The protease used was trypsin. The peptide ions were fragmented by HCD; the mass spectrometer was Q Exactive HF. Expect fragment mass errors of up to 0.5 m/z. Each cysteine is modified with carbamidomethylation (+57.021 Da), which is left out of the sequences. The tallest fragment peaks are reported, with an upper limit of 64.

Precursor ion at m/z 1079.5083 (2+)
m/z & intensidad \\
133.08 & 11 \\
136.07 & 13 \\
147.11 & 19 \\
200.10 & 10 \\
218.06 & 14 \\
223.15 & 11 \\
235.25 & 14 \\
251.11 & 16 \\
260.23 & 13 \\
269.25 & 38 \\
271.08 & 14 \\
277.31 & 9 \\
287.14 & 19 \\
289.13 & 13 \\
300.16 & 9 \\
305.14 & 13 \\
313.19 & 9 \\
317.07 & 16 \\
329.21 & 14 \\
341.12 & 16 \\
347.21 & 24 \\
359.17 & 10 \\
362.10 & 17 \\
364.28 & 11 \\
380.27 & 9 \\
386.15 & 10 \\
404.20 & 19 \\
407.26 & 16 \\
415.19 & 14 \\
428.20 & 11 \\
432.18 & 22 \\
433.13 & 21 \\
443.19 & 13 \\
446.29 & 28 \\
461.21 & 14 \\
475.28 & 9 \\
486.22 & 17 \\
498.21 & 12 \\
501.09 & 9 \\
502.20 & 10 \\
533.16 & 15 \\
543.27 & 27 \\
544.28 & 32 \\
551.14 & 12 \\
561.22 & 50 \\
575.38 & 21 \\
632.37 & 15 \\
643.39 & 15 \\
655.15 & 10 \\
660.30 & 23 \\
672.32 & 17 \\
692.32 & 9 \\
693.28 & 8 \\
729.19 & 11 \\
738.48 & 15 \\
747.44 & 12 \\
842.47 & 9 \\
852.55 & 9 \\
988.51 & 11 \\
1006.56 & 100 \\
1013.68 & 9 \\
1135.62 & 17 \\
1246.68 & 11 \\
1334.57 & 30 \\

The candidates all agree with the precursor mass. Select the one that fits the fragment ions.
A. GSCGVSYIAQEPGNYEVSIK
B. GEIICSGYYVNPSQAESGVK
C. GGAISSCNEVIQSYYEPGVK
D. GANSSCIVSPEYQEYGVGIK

A

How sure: confident, 99%
Assigned peaks:
ion	m/z
Y immonium	136.07
y1	147.11
y2	260.23
b3-H2O	287.14
b3	305.14
y3-H2O	329.21
y3	347.21
b4	362.10
b5-H2O	443.19
y4	446.29
b5	461.21
y5	575.38
y11++	632.37
y6	738.48
y7	852.55
y9-H2O	988.51
y9	1006.56
y10	1135.62
y12	1334.57